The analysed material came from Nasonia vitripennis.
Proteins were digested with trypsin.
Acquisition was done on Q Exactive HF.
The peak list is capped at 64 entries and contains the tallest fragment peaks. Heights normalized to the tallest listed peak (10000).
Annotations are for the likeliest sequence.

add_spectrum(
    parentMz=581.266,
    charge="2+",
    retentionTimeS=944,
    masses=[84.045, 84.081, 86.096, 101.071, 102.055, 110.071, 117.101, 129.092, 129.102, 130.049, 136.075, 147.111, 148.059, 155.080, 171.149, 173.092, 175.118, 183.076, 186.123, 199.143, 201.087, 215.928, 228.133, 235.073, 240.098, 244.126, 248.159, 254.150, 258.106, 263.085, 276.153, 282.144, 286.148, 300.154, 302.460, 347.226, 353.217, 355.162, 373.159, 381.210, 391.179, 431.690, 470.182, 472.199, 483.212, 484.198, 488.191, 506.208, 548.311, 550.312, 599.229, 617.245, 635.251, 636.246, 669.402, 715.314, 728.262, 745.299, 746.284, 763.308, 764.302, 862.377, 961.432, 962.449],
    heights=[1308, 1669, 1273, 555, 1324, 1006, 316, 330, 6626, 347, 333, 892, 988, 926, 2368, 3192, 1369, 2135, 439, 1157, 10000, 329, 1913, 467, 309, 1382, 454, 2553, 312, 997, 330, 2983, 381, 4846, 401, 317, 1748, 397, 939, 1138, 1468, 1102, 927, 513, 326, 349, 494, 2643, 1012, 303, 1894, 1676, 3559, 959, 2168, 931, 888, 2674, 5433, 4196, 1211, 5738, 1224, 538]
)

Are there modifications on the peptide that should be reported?
None.

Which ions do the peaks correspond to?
[(148.059, "y1"), (263.085, "y2"), (391.179, "y3"), (506.208, "y4"), (635.251, "y5"), (763.308, "y6"), (862.377, "y7"), (431.690, "y7++"), (961.432, "y8"), (201.087, "b2"), (300.154, "b3"), (130.049, "y1-H2O"), (488.191, "y4-H2O"), (617.245, "y5-H2O"), (745.299, "y6-H2O"), (746.284, "y6-NH3"), (373.159, "y6-H2O++"), (183.076, "b2-H2O"), (282.144, "b3-H2O"), (381.210, "b4-H2O"), (102.055, "a1"), (173.092, "a2"), (171.149, "internal-VV-CO"), (199.143, "internal-VV"), (228.133, "internal-VQ"), (240.098, "internal-QE-H2O"), (244.126, "internal-DK"), (258.106, "internal-QE"), (472.199, "internal-VQED"), (84.045, "immonium E-H2O"), (84.081, "immonium K-NH3"), (101.071, "immonium Q")]

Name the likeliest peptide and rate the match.
EAVVQEDKDE
Probability correct: 0.99

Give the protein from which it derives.
Nucleolin-like (A0A7M7QGE7), residues 206 to 215 (shared; other genes: 1).

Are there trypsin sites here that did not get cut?
1 in total, after K8.

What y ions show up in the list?
y1, y2, y3, y4, y5, y6, y7 and y8.

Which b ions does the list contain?
b2 and b3.